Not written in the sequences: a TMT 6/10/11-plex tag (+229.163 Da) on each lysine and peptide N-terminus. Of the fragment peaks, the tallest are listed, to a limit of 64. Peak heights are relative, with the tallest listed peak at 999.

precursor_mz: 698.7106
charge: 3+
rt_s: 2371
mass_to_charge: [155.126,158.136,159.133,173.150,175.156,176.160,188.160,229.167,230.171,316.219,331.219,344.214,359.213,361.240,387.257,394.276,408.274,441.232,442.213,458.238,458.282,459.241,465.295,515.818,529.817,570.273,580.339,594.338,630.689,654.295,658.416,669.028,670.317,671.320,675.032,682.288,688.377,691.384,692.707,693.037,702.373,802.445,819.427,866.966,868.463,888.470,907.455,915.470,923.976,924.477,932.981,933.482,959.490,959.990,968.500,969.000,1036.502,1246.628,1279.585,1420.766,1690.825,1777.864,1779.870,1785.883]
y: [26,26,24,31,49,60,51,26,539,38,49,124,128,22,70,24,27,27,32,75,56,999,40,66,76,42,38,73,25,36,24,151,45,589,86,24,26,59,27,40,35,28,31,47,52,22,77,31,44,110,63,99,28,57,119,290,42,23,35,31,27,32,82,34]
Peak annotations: 230.171 cleaved tag | 359.213 b1 | 907.455 y6 | 529.817 b5 2+ | 594.338 b6 2+ | 691.384 y4 | 458.282 b2 | 868.463 y11 2+ | 331.219 a1 | 1036.502 y7 | 693.037 prec-NH3 3+ | 465.295 b4 2+ | 1279.585 y9 | 702.373 b8 2+ | 408.274 b3 2+ | 692.707 prec-H2O 3+
ID: EVKNEESEKEDA
Match probability: 99%
Next best: none
Theoretical neutral mass: 2093.1097 Da; Precursor error: +0.1 ppm; Intensity explained: 25%; Backbone bonds with an ion: 7 of 11; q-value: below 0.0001; Species: Homo sapiens

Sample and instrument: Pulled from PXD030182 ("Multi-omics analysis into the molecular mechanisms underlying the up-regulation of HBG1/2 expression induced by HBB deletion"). The sample under study is from Homo sapiens. Recorded for this sample: strain: HUDEP2; material: cells; mixed conditions: wild type and HBB knockout. The peptides result from digestion with trypsin. Fragmentation was carried out by HCD, with LTQ Orbitrap as the instrument.